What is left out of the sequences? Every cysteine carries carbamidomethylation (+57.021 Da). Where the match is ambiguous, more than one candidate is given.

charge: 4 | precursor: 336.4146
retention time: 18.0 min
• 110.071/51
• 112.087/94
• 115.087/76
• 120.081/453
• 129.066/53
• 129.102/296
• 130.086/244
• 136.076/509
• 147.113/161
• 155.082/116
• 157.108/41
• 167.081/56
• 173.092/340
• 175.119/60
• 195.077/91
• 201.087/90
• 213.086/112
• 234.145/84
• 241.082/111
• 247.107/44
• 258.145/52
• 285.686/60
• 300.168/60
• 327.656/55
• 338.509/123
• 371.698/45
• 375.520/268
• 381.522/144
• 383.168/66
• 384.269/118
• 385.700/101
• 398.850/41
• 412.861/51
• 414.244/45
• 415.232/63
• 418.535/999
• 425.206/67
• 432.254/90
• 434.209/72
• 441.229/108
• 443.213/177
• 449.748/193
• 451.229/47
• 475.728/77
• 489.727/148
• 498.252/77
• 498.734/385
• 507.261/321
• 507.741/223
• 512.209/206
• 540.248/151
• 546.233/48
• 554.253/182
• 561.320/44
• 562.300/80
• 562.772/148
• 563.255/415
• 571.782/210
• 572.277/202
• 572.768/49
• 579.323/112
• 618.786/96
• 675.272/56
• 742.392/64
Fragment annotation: y1 +K = 147.113, y3 +RE = 432.254, y4 +F = 579.323, y5 +Y = 742.392, y5^2 = 371.698, y6^2 +R = 449.748, y6^3 = 300.168, y7^2 +D = 507.261, y7^3 = 338.509, y8^2 +E = 571.782, y8^3 = 381.522, b2 +AE = 201.087, y1-H2O = 129.102, y1-NH3 = 130.086, y2-H2O = 258.145, y3-H2O = 414.244, y3-NH3 = 415.232, y4-H2O = 561.320, y4-NH3 = 562.300, y6-NH3^2 = 441.229, y7-H2O^2 = 498.252, y8-H2O^2 = 562.772, a2 = 173.092, immonium R-NH3 = 112.087, immonium F = 120.081, immonium Y = 136.076
Best candidate: AEEDRYFREK
Est. probability: 99%
Modifications: none | Elemental formula: C58H87N17O20 | Monoisotopic mass: 1341.6313 Da | Precursor error: -1.5 ppm | Intensity explained: 44% | Bond coverage: 7 of 9 | Organism: Mus musculus | Residues whose order the peaks leave open: A1-E2, R8-E9

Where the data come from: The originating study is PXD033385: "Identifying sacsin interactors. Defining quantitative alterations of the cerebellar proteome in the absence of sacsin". Species listed for the study: Homo sapiens and Mus musculus. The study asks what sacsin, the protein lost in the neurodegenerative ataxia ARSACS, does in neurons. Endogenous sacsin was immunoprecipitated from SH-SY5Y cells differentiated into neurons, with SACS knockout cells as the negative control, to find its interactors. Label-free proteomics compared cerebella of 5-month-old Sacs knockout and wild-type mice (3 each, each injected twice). The digestion used trypsin. For these spectra the fragmentation method was HCD.